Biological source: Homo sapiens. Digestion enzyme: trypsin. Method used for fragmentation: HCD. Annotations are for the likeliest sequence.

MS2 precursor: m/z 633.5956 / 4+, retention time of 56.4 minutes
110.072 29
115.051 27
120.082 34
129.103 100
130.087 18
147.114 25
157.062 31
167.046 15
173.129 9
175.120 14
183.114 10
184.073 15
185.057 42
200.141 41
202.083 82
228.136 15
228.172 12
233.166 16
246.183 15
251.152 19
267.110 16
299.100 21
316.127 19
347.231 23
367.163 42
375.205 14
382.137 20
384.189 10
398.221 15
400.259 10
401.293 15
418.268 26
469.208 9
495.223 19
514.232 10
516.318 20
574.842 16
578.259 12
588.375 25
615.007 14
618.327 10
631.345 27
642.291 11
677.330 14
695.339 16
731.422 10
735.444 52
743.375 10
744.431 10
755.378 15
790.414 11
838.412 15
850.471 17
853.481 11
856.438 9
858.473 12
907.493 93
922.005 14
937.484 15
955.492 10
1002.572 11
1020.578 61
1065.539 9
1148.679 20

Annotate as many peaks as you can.
- 110.072: H immonium
- 120.082: F immonium
- 129.103: y1-H2O
- 130.087: y1-NH3
- 147.114: y1
- 184.073: b2-H2O
- 185.057: b2-NH3
- 200.141: NI-CO internal
- 202.083: b2
- 228.136: NI internal
- 228.172: y2-H2O
- 246.183: y2
- 251.152: LH internal
- 267.110: HE internal
- 299.100: b3-NH3
- 316.127: b3
- 347.231: y3
- 375.205: NIF internal
- 382.137: HED internal
- 398.221: FLH internal
- 400.259: y4-H2O
- 418.268: y4
- 495.223: LHED internal
- 574.842: y11^2
- 588.375: y6
- 615.007: y17^3
- 735.444: y7
- 850.471: y8
- 853.481: y16^2
- 907.493: y9
- 922.005: y17^2
- 1002.572: y10-H2O
- 1020.578: y10
- 1148.679: y11

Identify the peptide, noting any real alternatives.
SNNIFLHEDLTVKIGDFGLATVK
Probability: 0.99
Could also be: none found

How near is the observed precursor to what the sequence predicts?
The mass error is +4.0 ppm, as the calculated m/z is 633.5931.

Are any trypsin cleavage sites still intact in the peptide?
The count is 1, after K13.

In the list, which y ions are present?
y1, y2, y3, y4, y6, y7, y8, y9, y10, y11, y16 and y17.

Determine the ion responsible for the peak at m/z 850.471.
At m/z 850.471: y8, corresponding to the last 8 residues (DFGLATVK), charge 1+.